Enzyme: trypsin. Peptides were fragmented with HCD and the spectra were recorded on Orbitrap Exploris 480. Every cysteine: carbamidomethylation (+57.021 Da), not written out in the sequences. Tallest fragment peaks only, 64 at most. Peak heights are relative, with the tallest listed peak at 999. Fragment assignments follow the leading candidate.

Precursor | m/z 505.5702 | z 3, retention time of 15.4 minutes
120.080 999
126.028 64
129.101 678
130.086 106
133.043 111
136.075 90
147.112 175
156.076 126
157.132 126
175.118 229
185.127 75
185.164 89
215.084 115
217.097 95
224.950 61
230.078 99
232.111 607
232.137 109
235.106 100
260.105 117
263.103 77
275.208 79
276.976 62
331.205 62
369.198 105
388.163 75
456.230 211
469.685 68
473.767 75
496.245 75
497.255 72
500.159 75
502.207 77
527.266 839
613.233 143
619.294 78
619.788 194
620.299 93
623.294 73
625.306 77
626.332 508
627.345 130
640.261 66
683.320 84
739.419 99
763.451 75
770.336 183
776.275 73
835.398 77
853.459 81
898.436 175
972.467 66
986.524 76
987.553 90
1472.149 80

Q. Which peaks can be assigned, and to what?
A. a1 = 133.04; y1 = 175.12; a2 = 232.11; y2 = 232.14; b2 = 260.11; y3 = 369.20; b3 = 388.16; y4 = 456.23; b4 = 502.21; y5 = 527.27; y11-H2O++ = 619.29; y11-NH3++ = 619.79; y6 = 626.33; y7 = 739.42; b6 = 776.28; y8 = 853.46

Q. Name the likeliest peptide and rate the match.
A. CVQNCNLVASHGR [99%]

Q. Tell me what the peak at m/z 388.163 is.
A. Ion: b3. m/z: 388.163. Corresponds to the first 3 residues (CVQ), charge 1+.

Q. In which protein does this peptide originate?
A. MHD domain-containing protein (apm-3, Q20736), residues 315 to 327.

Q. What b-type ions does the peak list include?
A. b2, b3, b4 and b6.